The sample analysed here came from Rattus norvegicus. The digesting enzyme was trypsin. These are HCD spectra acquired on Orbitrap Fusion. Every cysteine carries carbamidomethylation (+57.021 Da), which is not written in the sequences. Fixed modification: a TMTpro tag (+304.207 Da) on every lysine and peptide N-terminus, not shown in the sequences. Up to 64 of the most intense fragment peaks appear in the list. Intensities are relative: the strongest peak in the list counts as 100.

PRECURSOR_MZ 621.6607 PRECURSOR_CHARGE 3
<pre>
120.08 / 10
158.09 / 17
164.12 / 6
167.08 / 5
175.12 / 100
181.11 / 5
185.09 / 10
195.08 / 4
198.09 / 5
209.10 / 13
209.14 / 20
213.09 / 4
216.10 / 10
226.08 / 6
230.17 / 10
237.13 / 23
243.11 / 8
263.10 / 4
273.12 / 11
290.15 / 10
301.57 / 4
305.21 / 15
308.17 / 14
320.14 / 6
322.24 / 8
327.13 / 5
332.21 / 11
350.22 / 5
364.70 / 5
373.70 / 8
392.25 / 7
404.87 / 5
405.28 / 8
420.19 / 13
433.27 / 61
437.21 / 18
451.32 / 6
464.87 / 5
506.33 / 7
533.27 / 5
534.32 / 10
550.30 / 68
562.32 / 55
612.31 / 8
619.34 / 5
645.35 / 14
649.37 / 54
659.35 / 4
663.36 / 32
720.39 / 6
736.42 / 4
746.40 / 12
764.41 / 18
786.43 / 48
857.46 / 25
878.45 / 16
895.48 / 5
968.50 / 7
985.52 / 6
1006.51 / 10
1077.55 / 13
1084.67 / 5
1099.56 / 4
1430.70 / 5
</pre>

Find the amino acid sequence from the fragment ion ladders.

Taking the precursor at m/z 621.6607 with its charge of 3+, we get a neutral mass of 1861.960 Da.

y series, read from the C-terminus, beginning at water plus a proton (19.018):
y1 175.12: +156.10 = R
y2 290.15: +115.03 = D
y3 437.21: +147.06 = F
y4 550.30: +113.09 = L/I
y5 649.37: +99.07 = V
y6 786.43: +137.06 = H
y7 857.46: +71.03 = A
y8 985.52: +128.06 = Q
y9 1099.56: +114.04 = N
y? 1430.70: +331.14 = residues not identified by this step
The gap from the last y ion to the whole peptide (MH+) is 432.27, which corresponds to Q with the terminal +304.21

b series, read from the N-terminus, beginning at a proton (1.007):
b1 433.27: +432.26 = Q with the terminal +304.21
b2 562.32: +129.05 = E
b3 663.36: +101.04 = T
b4 764.41: +101.05 = T
b5 878.45: +114.04 = N
b6 1006.51: +128.06 = Q
b7 1077.55: +71.04 = A

QETTNQAHVLFDR, calculated mass 1861.961 Da, is the peptide that was matched. Note that the steps do not separate L from I.

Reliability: 99%
Peaks accounted for: 120.08 = imm F, 158.09 = y1-17, 175.12 = y1, 181.11 = int. AH-28, 198.09 = int. TN-18, 209.10 = int. AH, 209.14 = int. HV-28, 216.10 = int. TN, 237.13 = int. HV, 243.11 = int. NQ, 263.10 = int. FD, 273.12 = y2-17, 290.15 = y2, 305.21 = tag ion, 308.17 = int. AHV, 350.22 = int. HVL, 405.28 = a1, 420.19 = y3-17, 433.27 = b1, 437.21 = y3, 533.27 = y4-17, 534.32 = a2, 550.30 = y4, 562.32 = b2, 645.35 = b3-18, 649.37 = y5, 663.36 = b3, 736.42 = a4, 746.40 = b4-18, 764.41 = b4, 786.43 = y6, 857.46 = y7, 878.45 = b5, 968.50 = y8-17, 985.52 = y8, 1006.51 = b6, 1077.55 = b7, 1099.56 = y9, 1430.70 = y12